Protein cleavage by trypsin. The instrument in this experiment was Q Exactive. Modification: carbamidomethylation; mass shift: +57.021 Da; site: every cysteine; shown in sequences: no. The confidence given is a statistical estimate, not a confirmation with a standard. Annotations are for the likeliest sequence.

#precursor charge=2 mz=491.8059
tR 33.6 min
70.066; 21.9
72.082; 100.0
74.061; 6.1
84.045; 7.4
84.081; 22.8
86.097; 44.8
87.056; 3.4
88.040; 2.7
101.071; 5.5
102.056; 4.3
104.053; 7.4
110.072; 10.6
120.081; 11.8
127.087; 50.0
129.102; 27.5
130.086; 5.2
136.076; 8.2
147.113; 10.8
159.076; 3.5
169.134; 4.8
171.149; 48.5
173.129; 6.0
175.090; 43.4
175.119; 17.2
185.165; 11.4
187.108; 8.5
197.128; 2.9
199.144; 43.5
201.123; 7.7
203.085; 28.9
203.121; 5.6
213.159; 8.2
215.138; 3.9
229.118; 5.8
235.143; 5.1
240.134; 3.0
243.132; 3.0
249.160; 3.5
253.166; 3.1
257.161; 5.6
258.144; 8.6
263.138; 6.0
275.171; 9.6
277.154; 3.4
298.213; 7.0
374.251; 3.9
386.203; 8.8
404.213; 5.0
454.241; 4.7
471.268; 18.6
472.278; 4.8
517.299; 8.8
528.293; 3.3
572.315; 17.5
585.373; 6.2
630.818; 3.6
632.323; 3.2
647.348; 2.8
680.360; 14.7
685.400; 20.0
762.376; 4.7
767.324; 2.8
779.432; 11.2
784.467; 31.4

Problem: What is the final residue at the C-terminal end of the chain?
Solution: Arginine (R)

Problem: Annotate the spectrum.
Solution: 175.12 (y1 +R), 471.27 (y4 +PQA), 572.32 (y5 +T), 685.40 (y6 +L), 784.47 (y7 +V), 199.14 (b2 +VV), 298.21 (b3 +V), 454.24 (y4-NH3), 171.15 (a2), 185.17 (VL-CO internal), 197.13 (LT-H2O internal), 213.16 (VL internal), 215.14 (LT internal), 70.07 (P immonium), 72.08 (V immonium), 74.06 (T immonium), 84.05 (Q-NH3 immonium), 86.10 (L/I immonium), 101.07 (Q immonium)

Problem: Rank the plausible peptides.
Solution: VVVLTPQAR 0.99
Probably co-isolated: AMVYLEQK, 2+, precursor 491.26. Ions: 147.11 (y1), 203.09 (b2), 275.17 (y2), 404.21 (y3), 517.30 (y4), 680.36 (y5), 779.43 (y6)